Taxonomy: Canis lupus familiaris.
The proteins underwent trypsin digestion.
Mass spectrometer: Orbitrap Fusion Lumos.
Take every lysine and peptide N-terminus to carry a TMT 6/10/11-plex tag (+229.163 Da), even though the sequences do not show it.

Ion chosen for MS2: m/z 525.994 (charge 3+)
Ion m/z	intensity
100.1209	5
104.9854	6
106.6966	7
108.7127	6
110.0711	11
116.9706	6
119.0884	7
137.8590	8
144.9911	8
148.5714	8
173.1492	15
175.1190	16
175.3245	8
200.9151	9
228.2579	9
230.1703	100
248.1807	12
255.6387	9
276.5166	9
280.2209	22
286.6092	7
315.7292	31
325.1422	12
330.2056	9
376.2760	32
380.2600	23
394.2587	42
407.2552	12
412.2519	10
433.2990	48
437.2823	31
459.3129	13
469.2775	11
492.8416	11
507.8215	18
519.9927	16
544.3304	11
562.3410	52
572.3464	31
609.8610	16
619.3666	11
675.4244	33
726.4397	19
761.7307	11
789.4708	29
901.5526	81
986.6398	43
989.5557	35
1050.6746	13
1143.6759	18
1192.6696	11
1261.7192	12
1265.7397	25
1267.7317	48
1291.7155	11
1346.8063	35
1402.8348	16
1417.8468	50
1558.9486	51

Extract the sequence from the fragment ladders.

The precursor, m/z 525.994 with charge state 3+, has neutral mass 1574.960 Da.

With water plus a proton (19.018) as the starting point, the y ladder from the C-terminus reads:
y1 376.2760: +357.2582 = K(+229.16)
y2 433.2990: +57.0230 = G
y3 562.3410: +129.0420 = E
y4 675.4244: +113.0834 = L/I
y5 789.4708: +114.0464 = N
y7 989.5557: +200.0849 = maybe A + E; order not shown
Subtract the last y ion from the whole peptide (MH+): 586.41 = K(+229.16) with the terminal +229.16

b ions: N-terminus first, starting mass one proton (1.007):
b ion 901.5526: +900.5453 = an unresolved gap
b ion 1143.6759: +242.1233 = maybe E + L/I; order not shown
Gap from the last b ion to MH+ - H2O: 414.28 = maybe G + K(+229.16); order not shown

That gives K(200.0849 Da)NLEGK; these steps do not settle the rest. L stands for leucine or isoleucine, which have the same mass.

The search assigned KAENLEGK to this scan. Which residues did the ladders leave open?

AE accounts for the 200.0849 gap (calc. 200.080).
The peptide's calculated mass is 1574.960 Da.

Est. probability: 99%
Identified fragments: 376.2760 [y1]; 433.2990 [y2]; 562.3410 [y3]; 675.4244 [y4]; 789.4708 [y5]; 989.5557 [y7]; 394.2587 [b3++]; 901.5526 [b4]; 507.8215 [b5++]; 1143.6759 [b6]; 572.3464 [b6++]; 544.3304 [y3-H2O]; 519.9927 [p-H2O+++]; 230.1703 [tag ion]